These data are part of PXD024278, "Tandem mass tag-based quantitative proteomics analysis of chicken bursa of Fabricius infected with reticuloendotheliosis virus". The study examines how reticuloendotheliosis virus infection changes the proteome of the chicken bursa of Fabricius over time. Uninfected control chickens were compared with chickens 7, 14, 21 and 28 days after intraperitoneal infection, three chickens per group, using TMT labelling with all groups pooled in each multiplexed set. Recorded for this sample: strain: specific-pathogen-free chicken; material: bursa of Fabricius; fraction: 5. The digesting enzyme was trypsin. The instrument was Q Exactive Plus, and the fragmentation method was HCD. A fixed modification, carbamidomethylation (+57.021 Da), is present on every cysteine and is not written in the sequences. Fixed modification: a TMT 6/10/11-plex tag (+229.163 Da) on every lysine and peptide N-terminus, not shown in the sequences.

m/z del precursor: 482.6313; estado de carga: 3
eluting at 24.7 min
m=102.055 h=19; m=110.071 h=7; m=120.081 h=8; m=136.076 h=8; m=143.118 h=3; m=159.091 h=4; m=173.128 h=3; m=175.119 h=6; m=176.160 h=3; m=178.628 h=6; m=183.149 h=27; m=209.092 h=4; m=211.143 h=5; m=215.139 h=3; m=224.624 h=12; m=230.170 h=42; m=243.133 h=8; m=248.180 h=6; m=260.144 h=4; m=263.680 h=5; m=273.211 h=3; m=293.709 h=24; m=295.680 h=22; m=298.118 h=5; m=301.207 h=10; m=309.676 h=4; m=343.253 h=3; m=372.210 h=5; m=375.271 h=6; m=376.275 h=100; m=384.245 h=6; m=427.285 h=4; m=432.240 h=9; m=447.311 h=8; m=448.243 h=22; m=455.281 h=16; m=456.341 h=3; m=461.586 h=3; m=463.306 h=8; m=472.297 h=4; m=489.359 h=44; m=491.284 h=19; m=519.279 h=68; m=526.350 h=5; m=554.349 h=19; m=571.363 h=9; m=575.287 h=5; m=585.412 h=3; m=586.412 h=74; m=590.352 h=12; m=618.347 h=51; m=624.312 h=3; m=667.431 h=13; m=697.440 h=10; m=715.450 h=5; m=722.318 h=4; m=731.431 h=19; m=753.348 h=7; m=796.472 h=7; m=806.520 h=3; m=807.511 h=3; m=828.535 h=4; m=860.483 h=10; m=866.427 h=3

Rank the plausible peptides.
AM[Oxidation]AVLEPLK, confident, 99%

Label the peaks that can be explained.
102.06 imm E | 183.15 int PL-CO | 211.14 int PL | 215.14 int LE-CO | 230.17 whole tag | 243.13 int LE | 273.21 a1 | 293.71 y3²⁺ | 301.21 b1 | 376.28 y1 | 384.25 b2-CH4SO | 448.24 b2 | 455.28 b3-CH4SO | 489.36 y2 | 491.28 a3 | 519.28 b3 | 554.35 b4-CH4SO | 586.41 y3 | 590.35 a4 | 618.35 b4 | 667.43 b5-CH4SO | 697.44 y4-H2O | 715.45 y4 | 731.43 b5 | 796.47 b6-CH4SO | 828.54 y5

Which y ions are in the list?
y1, y2, y3, y4 and y5.

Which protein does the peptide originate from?
Glutamine--tRNA ligase (RCJMB04_22h1, Q5F3C0), residues 573 to 581; it is shared, with other genes numbering 1.

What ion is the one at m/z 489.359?
The peak at m/z 489.359 is the ion y2, which here means the last 2 residues (LK), charge 1+.

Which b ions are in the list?
b1, b2, b3, b4 and b5.